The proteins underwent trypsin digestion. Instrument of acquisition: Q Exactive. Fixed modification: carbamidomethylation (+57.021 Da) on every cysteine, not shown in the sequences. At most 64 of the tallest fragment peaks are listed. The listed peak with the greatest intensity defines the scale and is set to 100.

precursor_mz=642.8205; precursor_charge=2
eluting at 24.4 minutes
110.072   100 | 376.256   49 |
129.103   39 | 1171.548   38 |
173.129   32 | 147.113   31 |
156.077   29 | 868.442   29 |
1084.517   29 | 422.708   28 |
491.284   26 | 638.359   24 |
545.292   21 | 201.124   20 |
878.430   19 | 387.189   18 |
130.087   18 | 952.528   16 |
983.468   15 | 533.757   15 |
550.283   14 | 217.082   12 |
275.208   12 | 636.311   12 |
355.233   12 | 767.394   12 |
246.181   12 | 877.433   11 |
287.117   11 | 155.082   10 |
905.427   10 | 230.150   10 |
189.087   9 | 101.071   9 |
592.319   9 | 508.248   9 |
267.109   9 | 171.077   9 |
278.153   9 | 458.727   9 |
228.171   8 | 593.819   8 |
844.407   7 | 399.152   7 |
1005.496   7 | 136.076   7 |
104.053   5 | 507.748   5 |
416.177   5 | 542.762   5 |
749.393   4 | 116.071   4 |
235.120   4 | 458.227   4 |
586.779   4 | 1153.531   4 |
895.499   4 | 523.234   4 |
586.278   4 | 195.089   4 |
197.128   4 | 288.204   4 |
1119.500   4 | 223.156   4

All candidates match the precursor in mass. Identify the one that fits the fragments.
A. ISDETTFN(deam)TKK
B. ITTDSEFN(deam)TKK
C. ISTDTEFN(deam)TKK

The answer is C. b and y ions matched to peaks: 10 for A, 8 for B and 12 for C.

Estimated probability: 0.99
Peak identities: 129.103 -> y1-18 | 130.087 -> y1-17 | 147.113 -> y1 | 173.129 -> a2 | 201.124 -> b2 | 275.208 -> y2 | 376.256 -> y3 | 491.284 -> y4 | 533.757 -> y9-18(2+) | 542.762 -> y9(2+) | 586.278 -> y10(2+) | 586.779 -> y10(2+) M+1 | 767.394 -> y6 | 868.442 -> y7 | 983.468 -> y8 | 1084.517 -> y9 | 1153.531 -> y10-18 | 1171.548 -> y10